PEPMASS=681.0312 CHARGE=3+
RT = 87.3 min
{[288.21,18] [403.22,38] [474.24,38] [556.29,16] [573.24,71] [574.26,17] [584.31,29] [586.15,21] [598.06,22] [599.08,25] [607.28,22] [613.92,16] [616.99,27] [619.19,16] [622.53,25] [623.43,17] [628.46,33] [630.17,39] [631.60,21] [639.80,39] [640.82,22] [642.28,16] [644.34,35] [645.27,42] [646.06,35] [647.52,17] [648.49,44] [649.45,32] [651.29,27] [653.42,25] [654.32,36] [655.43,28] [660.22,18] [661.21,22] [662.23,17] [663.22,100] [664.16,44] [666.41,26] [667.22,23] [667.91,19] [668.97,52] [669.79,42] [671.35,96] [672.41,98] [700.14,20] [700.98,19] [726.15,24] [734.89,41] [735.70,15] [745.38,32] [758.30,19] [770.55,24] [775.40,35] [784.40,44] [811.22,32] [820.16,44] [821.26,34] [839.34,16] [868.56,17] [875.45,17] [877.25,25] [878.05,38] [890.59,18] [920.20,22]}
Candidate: DKIPAEVATEIETAVADLR (0.99)
PTMs: none
Calculated monoisotopic mass: 2040.0739 Da
Bond coverage: 9 of 18
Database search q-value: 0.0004
Residues the ladder does not order: D1-E6, A8-I11, L18-R19
Identified fragments: 573.24: y5; 784.40: b15 2+; 820.16: b16 2+; 645.27: y12 2+; 734.89: b14 2+; 474.24: y4; 403.22: y3; 654.32: b6; 644.34: y6; 745.38: y7; 584.31: b11 2+; 288.21: y2; 574.26: y5 13C; 868.56: b17-H2O 2+; 556.29: y5-NH3

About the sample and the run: Enzyme used for proteolysis: trypsin. Spectra were acquired by CID fragmentation. Low-resolution MS/MS; allow 0.5 m/z on fragment masses.